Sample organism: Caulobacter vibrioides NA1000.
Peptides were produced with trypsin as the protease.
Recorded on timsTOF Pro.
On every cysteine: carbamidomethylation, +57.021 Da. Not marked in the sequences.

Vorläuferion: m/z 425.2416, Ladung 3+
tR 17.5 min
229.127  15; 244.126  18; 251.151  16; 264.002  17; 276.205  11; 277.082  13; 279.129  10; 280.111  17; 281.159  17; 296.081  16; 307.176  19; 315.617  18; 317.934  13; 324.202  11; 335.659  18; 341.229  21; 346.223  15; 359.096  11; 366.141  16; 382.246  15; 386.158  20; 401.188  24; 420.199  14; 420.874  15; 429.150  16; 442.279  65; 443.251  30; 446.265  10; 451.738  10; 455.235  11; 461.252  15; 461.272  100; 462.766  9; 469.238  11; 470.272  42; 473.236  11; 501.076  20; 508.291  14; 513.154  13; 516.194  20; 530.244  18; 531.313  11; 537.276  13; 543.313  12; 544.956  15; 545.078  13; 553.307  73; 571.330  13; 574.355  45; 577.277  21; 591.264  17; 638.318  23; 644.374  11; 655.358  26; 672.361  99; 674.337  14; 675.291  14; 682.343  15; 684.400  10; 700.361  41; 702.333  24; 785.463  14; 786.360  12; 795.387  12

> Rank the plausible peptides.
ARLETEIADKK
Chance of being right: 99%

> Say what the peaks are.
324.202 → b3-NH3
341.229 → b3
442.279 → a4
461.272 → y4
470.272 → b4
553.307 → b5-H2O
574.355 → y5
700.361 → b6

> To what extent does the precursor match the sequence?
Calculation gives m/z 425.2419, hence an error of -0.6 ppm.